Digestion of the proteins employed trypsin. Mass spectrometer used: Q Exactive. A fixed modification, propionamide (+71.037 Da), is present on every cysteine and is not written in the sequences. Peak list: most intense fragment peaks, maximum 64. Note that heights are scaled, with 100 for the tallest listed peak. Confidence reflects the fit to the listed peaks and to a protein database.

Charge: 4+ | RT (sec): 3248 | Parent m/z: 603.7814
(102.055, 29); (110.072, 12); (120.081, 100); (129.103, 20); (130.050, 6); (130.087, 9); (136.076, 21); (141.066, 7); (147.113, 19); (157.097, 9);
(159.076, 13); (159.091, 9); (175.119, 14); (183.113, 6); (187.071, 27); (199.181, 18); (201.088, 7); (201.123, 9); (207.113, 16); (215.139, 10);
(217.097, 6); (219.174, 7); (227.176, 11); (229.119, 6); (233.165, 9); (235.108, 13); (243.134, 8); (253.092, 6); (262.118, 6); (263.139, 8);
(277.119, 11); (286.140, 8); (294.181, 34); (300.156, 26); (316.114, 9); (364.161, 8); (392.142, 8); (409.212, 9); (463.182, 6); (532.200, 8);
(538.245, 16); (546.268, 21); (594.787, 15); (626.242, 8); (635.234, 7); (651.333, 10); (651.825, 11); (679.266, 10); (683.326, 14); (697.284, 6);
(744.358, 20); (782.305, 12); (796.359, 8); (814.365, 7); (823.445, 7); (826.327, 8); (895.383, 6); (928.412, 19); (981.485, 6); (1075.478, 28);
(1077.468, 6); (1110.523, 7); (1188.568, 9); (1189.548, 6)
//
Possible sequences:
  FSFEDAEVGELLFNMHHDFK, confident
Mods: none
Molecular formula: C111H154N26O33S
Error: +3.0 ppm
Bonds covered: 15 of 19
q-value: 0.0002
Order taken from the database: F1-S2, F3-D5, G9-E10
Fragment matches: immonium E (102.055); immonium H (110.072); immonium F (120.081); y1-H2O (129.103); y1-NH3 (130.087); y1 (147.113); int. VG (157.097); int. DA-CO (159.076); int. DA (187.071); int. LL-CO (199.181); int. AE (201.088); int. EV-CO (201.123); a2 (207.113); int. EL-CO (215.139); b2-H2O (217.097); int. LL (227.176); int. EV (229.119); b2 (235.108); int. EL (243.134); int. HD (253.092); int. FN (262.118); int. FE (277.119); int. EVG (286.140); y2 (294.181); int. AEV (300.156); int. EDA (316.114); b3-H2O (364.161); y3 (409.212); int. FEDA (463.182); y8 2+ (538.245); y4 (546.268); y9 2+ (594.787); b5 (626.242); y10 2+ (651.333); b6-H2O (679.266); y5 (683.326); b6 (697.284); y12 2+ (744.358); y6-H2O (796.359); y6 (814.365); b7 (826.327); y7 (928.412); y8 (1075.478); y9 (1188.568)